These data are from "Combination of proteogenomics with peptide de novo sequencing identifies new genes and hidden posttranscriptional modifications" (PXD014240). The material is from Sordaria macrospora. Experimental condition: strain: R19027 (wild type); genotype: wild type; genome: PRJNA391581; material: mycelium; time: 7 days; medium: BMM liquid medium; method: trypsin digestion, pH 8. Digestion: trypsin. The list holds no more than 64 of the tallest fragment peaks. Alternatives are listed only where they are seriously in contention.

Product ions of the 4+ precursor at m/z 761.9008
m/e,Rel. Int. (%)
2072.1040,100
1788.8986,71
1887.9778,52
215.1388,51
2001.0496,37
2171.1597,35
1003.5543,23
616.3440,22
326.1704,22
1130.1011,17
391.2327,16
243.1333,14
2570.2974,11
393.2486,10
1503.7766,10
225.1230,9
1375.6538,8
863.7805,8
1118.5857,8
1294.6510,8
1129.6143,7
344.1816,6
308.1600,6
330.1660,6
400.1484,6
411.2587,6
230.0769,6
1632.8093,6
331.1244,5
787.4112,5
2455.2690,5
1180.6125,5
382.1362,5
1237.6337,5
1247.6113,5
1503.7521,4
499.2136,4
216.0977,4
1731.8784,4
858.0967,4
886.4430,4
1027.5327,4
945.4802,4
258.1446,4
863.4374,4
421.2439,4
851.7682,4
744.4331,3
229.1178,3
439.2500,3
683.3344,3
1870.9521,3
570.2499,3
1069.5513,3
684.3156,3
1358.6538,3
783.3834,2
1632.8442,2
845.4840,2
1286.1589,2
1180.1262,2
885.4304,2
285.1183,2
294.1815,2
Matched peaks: y2 (294.1815); y3 (391.2327); y5 (616.3440); y6 (744.4331); y7 (845.4840); y9 (1003.5543); y10 (1118.5857); y11 (1247.6113); y13 (1503.7766); y14 (1632.8093); y15 (1731.8784); y16 (1788.8986); y17 (1887.9778); y18 (2001.0496); y19 (2072.1040); y20 (2171.1597); y21++ (1129.6143); y22++ (1180.1262); y24++ (1294.6510); y24+++ (863.4374); b2 (243.1333); b3 (344.1816); y12-NH3 (1358.6538); y16-NH3++ (886.4430); y17-NH3 (1870.9521); y19-H2O++ (1027.5327); y23-H2O (2455.2690); y24-H2O (2570.2974); y24-NH3++ (1286.1589); b2-H2O (225.1230); b3-H2O (326.1704); b4-H2O (439.2500); a2 (215.1388); int. NT (216.0977); int. ID (229.1178); int. DN (230.0769); int. EK (258.1446); int. TID (330.1660); int. DNT (331.1244)
Ranked matches:
1) ELTIDNTSVAIVGVEKQEDGTTKPQPFK (confidence 0.99)
Modifications: none
Molecular formula: C133H218N34O47
Backbone bonds with an ion: 21 of 27
Protein's organism: Sordaria macrospora
Measured neutral mass: 3043.574 Da
Order taken from the database: E1-L2, D5-N6, K16-Q17, G20-T21, P24-Q25, F27-K28